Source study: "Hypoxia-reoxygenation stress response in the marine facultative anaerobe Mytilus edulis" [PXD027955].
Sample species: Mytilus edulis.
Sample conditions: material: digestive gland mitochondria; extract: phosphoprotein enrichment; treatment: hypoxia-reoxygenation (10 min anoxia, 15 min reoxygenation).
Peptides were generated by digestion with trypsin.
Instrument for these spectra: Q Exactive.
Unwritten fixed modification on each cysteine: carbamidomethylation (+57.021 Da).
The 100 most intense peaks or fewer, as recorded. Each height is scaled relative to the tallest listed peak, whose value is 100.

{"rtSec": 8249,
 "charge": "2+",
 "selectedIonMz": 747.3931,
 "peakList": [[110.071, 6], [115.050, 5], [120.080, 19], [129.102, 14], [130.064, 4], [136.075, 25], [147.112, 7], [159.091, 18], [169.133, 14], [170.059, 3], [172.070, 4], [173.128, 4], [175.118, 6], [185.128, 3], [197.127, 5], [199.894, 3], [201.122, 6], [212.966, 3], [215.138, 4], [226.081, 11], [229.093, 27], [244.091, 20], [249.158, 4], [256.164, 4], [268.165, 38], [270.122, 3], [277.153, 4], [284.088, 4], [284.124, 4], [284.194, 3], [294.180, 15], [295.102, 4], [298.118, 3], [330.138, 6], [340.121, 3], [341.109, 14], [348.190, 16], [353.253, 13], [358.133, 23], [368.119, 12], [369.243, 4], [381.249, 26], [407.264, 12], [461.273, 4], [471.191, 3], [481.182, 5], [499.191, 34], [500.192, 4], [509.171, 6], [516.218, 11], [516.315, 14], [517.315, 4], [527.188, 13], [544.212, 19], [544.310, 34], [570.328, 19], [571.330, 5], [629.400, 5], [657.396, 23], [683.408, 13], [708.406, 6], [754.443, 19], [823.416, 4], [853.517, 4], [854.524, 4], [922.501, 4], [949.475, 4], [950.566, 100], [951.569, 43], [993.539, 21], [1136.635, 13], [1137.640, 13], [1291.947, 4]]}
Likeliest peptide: GGNEWPVALYLFK (99%)
Molecular formula: C73H104N16O18 | Matched intensity: 76% | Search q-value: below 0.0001 | Source protein: Uncharacterized protein (MEDL_50208, A0A8S3TVX0) | Observed mass: 1492.772 Da
Peak identities: y8 = 950.566, y8 iso1 = 951.569, internal PVA = 268.165, internal PVALY = 544.310, b3 = 229.093, internal PVAL = 381.249, imm. Y = 136.075, b4 = 358.133, internal PVALYL = 657.396, internal NE = 244.091, y6 = 754.443, y4 = 570.328, b5 = 544.212, imm. F = 120.080, imm. W = 159.091, internal ALY = 348.190, y2 = 294.180, b4-NH3 = 341.109, y1-H2O = 129.102, internal PV-CO = 169.133, y5 = 683.408, b5-NH3 = 527.188, y9 = 1136.635, y9 iso1 = 1137.640, y3 = 407.264, internal NE-H2O = 226.081, a5 = 516.218, y1 = 147.112, a4 = 330.138, internal PV = 197.127, b2 = 115.050, y4 iso1 = 571.330, internal GN = 172.070, y2-NH3 = 277.153, y7 = 853.517, internal ALYL = 461.273, y7 iso1 = 854.524, internal VAL = 284.194, internal AL = 185.128, b4-H2O = 340.121